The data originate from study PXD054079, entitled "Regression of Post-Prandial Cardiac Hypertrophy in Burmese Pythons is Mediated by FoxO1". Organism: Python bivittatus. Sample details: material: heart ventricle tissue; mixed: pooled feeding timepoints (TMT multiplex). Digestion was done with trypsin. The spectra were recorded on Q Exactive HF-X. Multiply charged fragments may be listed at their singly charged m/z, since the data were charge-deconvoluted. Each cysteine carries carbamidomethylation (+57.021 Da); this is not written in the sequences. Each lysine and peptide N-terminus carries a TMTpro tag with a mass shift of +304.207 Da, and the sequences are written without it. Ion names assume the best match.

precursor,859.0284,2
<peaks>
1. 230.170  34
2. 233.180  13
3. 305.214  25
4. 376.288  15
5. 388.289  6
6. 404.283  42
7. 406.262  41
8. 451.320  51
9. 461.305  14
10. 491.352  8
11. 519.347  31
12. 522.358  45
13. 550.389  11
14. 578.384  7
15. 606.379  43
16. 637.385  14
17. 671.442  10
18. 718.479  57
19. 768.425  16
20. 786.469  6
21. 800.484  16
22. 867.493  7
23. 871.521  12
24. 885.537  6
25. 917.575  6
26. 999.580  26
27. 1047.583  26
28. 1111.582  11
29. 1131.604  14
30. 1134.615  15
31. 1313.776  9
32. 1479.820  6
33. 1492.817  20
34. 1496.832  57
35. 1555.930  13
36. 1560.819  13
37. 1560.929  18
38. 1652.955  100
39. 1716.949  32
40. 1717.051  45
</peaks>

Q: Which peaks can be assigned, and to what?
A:
- 451.320: y1
- 550.389: y2
- 718.479: y4
- 917.575: y6
- 1313.776: y10
- 404.283: b1
- 461.305: b2
- 671.442: b4
- 800.484: b5
- 871.521: b6
- 999.580: b7
- 376.288: a1
- 1717.051: parent
- 305.214: tag ion

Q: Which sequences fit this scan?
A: VGPIEAQPAVK - near certain